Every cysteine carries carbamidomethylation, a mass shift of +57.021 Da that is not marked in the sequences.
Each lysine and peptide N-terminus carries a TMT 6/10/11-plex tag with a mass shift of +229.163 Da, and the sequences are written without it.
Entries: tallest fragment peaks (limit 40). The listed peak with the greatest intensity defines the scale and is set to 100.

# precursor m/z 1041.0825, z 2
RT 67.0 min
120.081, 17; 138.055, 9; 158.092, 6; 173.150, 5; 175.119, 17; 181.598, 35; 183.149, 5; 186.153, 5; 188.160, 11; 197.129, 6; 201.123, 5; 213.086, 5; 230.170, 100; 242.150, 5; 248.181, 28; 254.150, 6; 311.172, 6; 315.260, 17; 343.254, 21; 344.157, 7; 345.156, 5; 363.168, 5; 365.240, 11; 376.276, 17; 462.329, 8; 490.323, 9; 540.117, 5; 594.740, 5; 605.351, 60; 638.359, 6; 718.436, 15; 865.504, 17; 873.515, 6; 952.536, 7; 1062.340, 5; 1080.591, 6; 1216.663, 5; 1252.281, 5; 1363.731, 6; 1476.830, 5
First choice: LFDIFSQQVATVIQSR (confidence 99%)
Formula: C92[13C]4H154N23[15N]O27 | Precursor mass error: -0.7 ppm | Cleavages seen: 9 of 15 | Organism: Rattus norvegicus | Measured neutral mass: 2080.150 Da | Order not shown by the fragments: V9-S15
Annotated peaks: 175.119 y1, 873.515 y8, 1216.663 y11, 1363.731 y12, 1476.830 y13, 343.254 b1, 490.323 b2, 605.351 b3, 718.436 b4, 865.504 b5, 952.536 b6, 1080.591 b7, 158.092 y1-NH3, 315.260 a1, 462.329 a2, 201.123 int. TV, 242.150 int. IQ, 344.157 int. SQQ, 345.156 int. FSQ-H2O, 363.168 int. FSQ, 120.081 imm F, 230.170 intact tag

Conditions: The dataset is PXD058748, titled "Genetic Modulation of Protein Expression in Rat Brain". The sample derives from Rattus norvegicus. Sample details: material: whole brain. Digestion enzyme: trypsin. Spectra from Orbitrap Fusion, fragmentation method HCD.